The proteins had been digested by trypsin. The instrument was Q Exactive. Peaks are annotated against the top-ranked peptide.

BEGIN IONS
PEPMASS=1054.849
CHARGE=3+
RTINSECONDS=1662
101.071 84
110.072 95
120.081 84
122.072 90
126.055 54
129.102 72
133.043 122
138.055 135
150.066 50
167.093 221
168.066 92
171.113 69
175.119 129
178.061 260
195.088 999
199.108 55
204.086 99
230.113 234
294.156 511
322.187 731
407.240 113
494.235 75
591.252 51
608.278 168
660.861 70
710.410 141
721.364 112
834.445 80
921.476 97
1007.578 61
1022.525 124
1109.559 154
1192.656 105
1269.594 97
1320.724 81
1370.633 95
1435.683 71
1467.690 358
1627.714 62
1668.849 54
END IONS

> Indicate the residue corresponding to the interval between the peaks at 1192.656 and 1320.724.
They sit 128.068 apart, and that matches glutamine (Q) (residue mass 128.059).

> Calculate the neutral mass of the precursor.
It comes to 3161.525 Da, via (m/z − 1.00728) × 3.

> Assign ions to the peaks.
y1 +R	175.12
y2 +F	322.19
y4 +GD	494.24
y5 +N	608.28
y6 +L	721.36
y7 +L	834.45
y8 +S	921.48
y9 +T	1022.53
y10 +S	1109.56
y11 +C[Carbamidomethyl]	1269.59
y12 +T	1370.63
y13 +P	1467.69
y14 +C[Carbamidomethyl]	1627.71
b2 +GH	195.09
b3 +V	294.16
b4 +L	407.24
b6 +FR	710.41
b9 +PTV	1007.58
b11 +GQ	1192.66
b12 +Q	1320.72
b12++	660.86
y5-NH3	591.25
a2	167.09
int(PT-CO)	171.11
int(PT)	199.11
Q immonium	101.07
H immonium	110.07
F immonium	120.08
C(cam) immonium	133.04

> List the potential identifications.
GHVLFRPTVGQQQSC[Carbamidomethyl]PTC[Carbamidomethyl]STSLLNGDFR
P(correct): 99%

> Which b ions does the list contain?
b2, b3, b4, b6, b9, b11 and b12.

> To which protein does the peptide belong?
Inter-alpha-trypsin inhibitor heavy chain H1 (ITIH1, A0A9L0S1S1), residues 229 to 256.

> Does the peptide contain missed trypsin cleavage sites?
The peptide contains none.